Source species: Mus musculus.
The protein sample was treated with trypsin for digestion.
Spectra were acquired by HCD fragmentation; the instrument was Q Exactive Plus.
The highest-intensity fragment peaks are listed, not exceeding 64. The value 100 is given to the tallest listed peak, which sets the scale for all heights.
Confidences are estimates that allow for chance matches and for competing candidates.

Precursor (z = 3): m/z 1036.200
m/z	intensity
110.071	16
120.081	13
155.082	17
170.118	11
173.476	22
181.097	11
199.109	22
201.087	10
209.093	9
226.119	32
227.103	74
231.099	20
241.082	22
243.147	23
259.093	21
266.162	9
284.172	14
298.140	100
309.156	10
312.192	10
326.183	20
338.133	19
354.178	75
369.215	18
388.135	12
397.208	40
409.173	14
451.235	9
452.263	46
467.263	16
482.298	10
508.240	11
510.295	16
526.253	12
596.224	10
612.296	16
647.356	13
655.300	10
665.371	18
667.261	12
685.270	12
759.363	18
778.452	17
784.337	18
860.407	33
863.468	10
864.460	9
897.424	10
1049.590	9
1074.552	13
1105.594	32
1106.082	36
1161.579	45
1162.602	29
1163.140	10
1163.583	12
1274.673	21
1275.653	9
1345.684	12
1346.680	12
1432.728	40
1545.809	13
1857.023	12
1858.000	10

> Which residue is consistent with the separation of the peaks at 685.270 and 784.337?
The residue mass of valine (V) is 99.068, which matches the gap of 99.067.

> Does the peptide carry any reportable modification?
Yes, it carries hydroxyisobutyrylation on K21 and carbamidomethylation on C24.

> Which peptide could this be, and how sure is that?
EEEPEAVLPGAQPTLISAISK[hydroxyisobutyryl]TFC[Carbamidomethyl]PAHK (strong)

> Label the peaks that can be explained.
y2 284.17, y4 452.26, y5 612.30, y6 759.36, y7 860.41, y8 1074.55, y9 1161.58, y10 1274.67, y11 1345.68, y12 1432.73, y13 1545.81, y16 1857.02, y20 2+ 1105.59, b2 259.09, b3 388.14, b6 685.27, b7 784.34, b8 897.42, y2-H2O 266.16, y5-NH3 2+ 298.14, b2-H2O 241.08, b5-H2O 596.22, b6-H2O 667.26, a2 231.10, int PG 155.08, int PT-H2O 181.10, int PT 199.11, int EA 201.09, int EP-H2O 209.09, int QP 226.12, int EP 227.10, int PTL 312.19, int PGAQ 354.18, int PEAV 397.21, int PGAQP 451.24, int PEAVL 510.30, immonium H 110.07, immonium F 120.08, y11 iso1 1346.68

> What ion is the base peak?
m/z 298.140 = y5-NH3 2+; the last 5 residues (CPAHK), charge 2+ after loss of ammonia.